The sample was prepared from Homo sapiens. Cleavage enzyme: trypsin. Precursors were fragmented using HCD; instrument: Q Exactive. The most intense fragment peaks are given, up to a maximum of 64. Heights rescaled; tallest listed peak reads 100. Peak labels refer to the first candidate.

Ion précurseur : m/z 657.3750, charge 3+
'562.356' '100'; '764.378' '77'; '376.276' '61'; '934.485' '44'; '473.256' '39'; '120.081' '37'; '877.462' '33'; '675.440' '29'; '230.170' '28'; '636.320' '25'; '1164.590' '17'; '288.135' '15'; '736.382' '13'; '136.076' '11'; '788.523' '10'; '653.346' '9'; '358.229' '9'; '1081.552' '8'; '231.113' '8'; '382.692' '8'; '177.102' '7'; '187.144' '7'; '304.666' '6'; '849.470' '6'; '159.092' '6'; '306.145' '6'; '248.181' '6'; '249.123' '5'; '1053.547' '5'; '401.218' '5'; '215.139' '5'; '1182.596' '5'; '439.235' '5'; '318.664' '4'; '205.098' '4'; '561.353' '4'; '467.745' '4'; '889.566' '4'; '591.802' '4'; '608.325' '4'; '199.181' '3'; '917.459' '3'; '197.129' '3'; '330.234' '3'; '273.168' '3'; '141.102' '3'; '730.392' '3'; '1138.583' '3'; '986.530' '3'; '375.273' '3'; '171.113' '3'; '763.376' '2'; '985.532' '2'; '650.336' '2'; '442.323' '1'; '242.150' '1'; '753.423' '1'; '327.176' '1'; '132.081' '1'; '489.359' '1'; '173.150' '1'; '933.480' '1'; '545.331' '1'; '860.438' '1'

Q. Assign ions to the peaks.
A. y2 = 562.356, b4 = 764.378, y1 = 376.276, b6 = 934.485, b2 = 473.256, imm(F) = 120.081, b5 = 877.462, y3 = 675.440, tag ion = 230.170, b3 = 636.320, b8-H2O = 1164.590, int. GFT-H2O = 288.135, a4 = 736.382, imm(Y) = 136.076, y4 = 788.523, b1 = 358.229, b7 = 1081.552, int. FT-H2O = 231.113, int. GF-CO = 177.102, int. TL-CO = 187.144, a5 = 849.470, imm(W) = 159.092, int. GFT = 306.145, int. FT = 249.123, int. TL = 215.139, b8 = 1182.596, int. GF = 205.098, y5 = 889.566, a3 = 608.325, b6-NH3 = 917.459, int. TL-H2O = 197.129, a1 = 330.234, y2-NH3(2+) = 273.168, int. LG = 171.113, int. QL = 242.150, y2-NH3 = 545.331, b5-NH3 = 860.438

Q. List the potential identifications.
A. (tmt)-QDYQLGFTLIWK(tmt), very strong, 99%

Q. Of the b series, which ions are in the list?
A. b1, b2, b3, b4, b5, b6, b7 and b8.

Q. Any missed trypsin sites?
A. No, none.

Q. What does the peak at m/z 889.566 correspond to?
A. The signal at m/z 889.566 corresponds to y5, namely the last 5 residues (TLIWK), charge 1+.

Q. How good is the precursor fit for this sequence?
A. The error is -2.4 ppm, given a calculated m/z of 657.3766.